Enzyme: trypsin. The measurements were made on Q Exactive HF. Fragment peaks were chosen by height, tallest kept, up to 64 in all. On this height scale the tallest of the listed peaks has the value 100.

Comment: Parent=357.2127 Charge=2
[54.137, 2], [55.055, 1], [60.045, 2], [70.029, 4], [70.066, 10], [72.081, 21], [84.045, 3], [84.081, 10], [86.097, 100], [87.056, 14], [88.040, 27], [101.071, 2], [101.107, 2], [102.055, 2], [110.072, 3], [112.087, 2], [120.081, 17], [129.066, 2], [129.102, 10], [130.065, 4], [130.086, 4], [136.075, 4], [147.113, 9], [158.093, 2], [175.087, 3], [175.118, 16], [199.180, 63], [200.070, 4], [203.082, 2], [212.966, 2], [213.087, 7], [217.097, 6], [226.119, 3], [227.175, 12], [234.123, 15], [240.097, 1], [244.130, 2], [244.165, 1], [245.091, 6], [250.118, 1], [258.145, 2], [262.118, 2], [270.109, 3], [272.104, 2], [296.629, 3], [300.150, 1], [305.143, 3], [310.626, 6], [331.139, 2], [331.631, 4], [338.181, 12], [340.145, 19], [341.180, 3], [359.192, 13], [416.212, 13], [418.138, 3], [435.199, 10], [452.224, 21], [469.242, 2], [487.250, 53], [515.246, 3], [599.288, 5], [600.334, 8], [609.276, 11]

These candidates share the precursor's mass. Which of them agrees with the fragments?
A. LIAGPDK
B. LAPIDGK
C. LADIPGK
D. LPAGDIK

Final answer: A, LIAGPDK. b and y ions matched: 7 for A, 2 for B, 3 for C and 2 for D.

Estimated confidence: 98%
Interpreted peaks: 70.066 imm P, 84.081 imm K-NH3, 86.097 imm L/I, 88.040 imm D, 101.071 internal-AG-CO, 101.107 imm K, 129.066 internal-AG, 129.102 y1-H2O, 130.086 y1-NH3, 147.113 y1, 199.180 a2, 213.087 internal-PD, 226.119 internal-AGP, 227.175 b2, 244.130 y5²⁺, 270.109 internal-GPD, 341.180 y3-H2O, 359.192 y3, 416.212 y4, 469.242 y5-H2O, 487.250 y5, 600.334 y6